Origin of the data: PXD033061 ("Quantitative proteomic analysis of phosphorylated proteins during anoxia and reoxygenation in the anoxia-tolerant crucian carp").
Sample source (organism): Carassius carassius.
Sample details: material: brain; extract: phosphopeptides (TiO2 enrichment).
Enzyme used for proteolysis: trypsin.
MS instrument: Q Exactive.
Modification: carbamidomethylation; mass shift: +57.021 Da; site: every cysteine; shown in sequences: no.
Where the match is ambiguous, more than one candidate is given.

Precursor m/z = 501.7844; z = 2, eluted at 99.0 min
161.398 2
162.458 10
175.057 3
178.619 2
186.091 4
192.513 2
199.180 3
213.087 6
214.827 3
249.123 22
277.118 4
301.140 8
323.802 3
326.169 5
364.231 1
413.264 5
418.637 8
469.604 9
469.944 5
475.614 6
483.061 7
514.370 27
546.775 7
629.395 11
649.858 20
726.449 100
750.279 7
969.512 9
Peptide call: FEPDILLR
Probability correct: 0.90
Other contenders: none
PTMs: none
Elemental formula: C47H75N11O13
Precursor error: -0.3 ppm
Bond coverage: 3 of 7
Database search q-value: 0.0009
Measured neutral mass: 1001.554 Da
Peaks accounted for: {"514.37": "y4", "629.40": "y5", "726.45": "y6", "277.12": "b2", "249.12": "a2", "213.09": "PD internal", "326.17": "PDI internal"}